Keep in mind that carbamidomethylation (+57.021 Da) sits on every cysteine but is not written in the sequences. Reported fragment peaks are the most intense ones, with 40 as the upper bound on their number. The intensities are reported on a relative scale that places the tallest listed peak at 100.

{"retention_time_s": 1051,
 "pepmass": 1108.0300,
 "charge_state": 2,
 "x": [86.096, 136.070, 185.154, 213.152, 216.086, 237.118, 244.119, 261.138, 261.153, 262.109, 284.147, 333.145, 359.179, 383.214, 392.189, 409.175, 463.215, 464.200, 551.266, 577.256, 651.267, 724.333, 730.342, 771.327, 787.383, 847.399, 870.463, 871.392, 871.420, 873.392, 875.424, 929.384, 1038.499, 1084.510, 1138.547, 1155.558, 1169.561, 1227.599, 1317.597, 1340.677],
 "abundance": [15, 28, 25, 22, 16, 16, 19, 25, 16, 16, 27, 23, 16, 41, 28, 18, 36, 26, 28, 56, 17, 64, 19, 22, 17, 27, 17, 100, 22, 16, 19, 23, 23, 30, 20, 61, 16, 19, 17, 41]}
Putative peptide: QQQLTYLNAANVFFNAMNK 99%
PTMs: none
Theoretical neutral mass: 2214.0892 Da
Explained intensity: 43%
Observed mass: 2214.045 Da
Order taken from the database: Q1-L7, N8-A9, N11-V12, N18-K19
Ion assignments:
261.153 y2
392.189 y3
463.215 y4
577.256 y5
724.333 y6
871.420 y7
1084.510 y9
1155.558 y10
1340.677 y12
875.424 b7
244.119 y2-NH3
1138.547 y10-NH3
1227.599 b11-H2O
409.175 FFN internal
86.096 imm. L/I

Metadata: Protease used: trypsin.